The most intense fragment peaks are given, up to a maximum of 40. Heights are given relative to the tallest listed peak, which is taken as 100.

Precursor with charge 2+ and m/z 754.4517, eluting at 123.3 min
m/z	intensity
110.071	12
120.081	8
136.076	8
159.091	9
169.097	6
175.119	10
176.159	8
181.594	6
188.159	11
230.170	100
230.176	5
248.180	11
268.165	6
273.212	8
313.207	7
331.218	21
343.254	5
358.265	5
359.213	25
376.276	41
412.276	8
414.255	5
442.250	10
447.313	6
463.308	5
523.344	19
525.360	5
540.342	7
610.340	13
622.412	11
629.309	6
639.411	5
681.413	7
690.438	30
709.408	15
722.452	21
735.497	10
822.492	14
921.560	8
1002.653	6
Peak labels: 376.276 (y1) | 523.344 (y2) | 622.412 (y3) | 735.497 (y4) | 1002.653 (y7) | 359.213 (b1) | 358.265 (y1-H2O) | 442.250 (b2-CH4SO) | 610.340 (b4-CH4SO) | 709.408 (b5-CH4SO) | 822.492 (b6-CH4SO) | 921.560 (b7-CH4SO) | 331.218 (a1) | 722.452 (parent-CH4SO 2+) | 268.165 (int PAV) | 120.081 (imm. F) | 230.170 (cleaved tag)
Proposed sequence: [TMT6plex]-EM[Oxidation]PAVLVFK[TMT6plex] (confident)
Mods: a TMT 6/10/11-plex tag on the N-terminus, oxidation on M2 and a TMT 6/10/11-plex tag on K9; Calculated monoisotopic mass: 1506.8886 Da; Backbone bonds with an ion: 6 of 8; Species: Sus scrofa; Observed mass: 1506.889 Da

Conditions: Species sampled: Sus scrofa domesticus. Recorded for this sample: material: lung tissue; tmt mix: control and hydrogen sulfide inhalation lung samples; fraction: fraction 4. The protease used was trypsin. Acquired on Orbitrap Fusion Lumos with HCD.